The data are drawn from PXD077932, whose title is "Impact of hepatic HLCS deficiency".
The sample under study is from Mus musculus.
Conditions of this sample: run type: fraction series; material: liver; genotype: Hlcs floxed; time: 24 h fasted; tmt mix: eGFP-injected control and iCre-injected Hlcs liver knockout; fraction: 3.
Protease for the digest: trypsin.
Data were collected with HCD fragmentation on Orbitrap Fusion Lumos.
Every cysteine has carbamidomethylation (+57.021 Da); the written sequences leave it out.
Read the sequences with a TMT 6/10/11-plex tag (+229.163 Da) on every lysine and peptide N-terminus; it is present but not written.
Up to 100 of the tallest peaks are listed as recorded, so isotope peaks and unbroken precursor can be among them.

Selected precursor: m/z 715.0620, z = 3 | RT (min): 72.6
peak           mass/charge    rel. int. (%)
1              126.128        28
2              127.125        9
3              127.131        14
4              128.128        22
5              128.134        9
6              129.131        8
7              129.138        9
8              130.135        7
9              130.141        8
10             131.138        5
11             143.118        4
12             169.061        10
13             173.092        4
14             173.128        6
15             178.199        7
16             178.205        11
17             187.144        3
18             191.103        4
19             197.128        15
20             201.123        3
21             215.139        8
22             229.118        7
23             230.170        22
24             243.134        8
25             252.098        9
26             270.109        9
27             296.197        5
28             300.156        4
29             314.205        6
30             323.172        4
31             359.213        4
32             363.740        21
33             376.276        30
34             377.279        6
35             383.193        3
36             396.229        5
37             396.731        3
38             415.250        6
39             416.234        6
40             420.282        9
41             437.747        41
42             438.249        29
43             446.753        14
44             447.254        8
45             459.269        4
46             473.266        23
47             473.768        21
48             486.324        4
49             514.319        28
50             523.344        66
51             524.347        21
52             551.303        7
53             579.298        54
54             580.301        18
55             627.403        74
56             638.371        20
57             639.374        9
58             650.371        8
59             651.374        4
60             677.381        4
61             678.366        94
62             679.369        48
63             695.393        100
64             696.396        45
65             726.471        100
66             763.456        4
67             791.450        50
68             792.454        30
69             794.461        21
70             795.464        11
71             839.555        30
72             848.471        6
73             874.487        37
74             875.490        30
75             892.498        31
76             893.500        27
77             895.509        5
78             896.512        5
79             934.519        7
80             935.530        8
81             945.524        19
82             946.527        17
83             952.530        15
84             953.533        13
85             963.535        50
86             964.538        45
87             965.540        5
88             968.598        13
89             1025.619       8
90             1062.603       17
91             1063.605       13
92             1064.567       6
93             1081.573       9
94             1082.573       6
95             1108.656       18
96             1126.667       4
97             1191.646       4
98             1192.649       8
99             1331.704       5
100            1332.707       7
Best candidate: EGYVLTAVEGTVGDFK
Match probability: 0.99
Modifications: only the fixed ones
Monoisotopic mass: 2142.1614 Da
Bond coverage: 15 of 15
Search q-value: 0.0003
Organism: Mus musculus
Residues the ladder does not order: none
Fragment annotation:
reporter	126.128
reporter	127.125
reporter	127.131
reporter	128.128
reporter	128.134
reporter	129.131
reporter	129.138
reporter	130.135
reporter	130.141
reporter	131.138
internal-TA	173.092
internal-TV-CO	173.128
internal-LT-CO	187.144
internal-LT-H2O	197.128
internal-TV	201.123
internal-LT	215.139
internal-VE	229.118
whole tag	230.170
internal-VLT-H2O	296.197
internal-AVE	300.156
internal-VLT	314.205
b1	359.213
y1	376.276
y1 M+1	377.279
b2	416.234
y2	523.344
y2 M+1	524.347
a3	551.303
b3	579.298
b3 M+1	580.301
y3	638.371
y3 M+1	639.374
a4	650.371
a4 M+1	651.374
y4-H2O	677.381
b4	678.366
b4 M+1	679.369
y4	695.393
y4 M+1	696.396
a5	763.456
b5	791.450
b5 M+1	792.454
y5	794.461
y5 M+1	795.464
b6-H2O	874.487
b6-H2O M+1	875.490
b6	892.498
b6 M+1	893.500
y6	895.509
y6 M+1	896.512
y7-H2O	934.519
b7-H2O	945.524
b7-H2O M+1	946.527
y7	952.530
y7 M+1	953.533
b7	963.535
b7 M+1	964.538
b7 M+2	965.540
b8	1062.603
b8 M+1	1063.605
y8	1081.573
y8 M+1	1082.573
b9	1191.646
b11-H2O	1331.704
b11-H2O M+1	1332.707
Another precursor seems to contribute: GGAVIVLEGTLTA, 2+, precursor 715.43. Ions: y2 191.103, b3 415.250, b4 514.319, b5 627.403, b6 726.471, b7 839.555, b8 968.598, b9 1025.619, b10 1126.667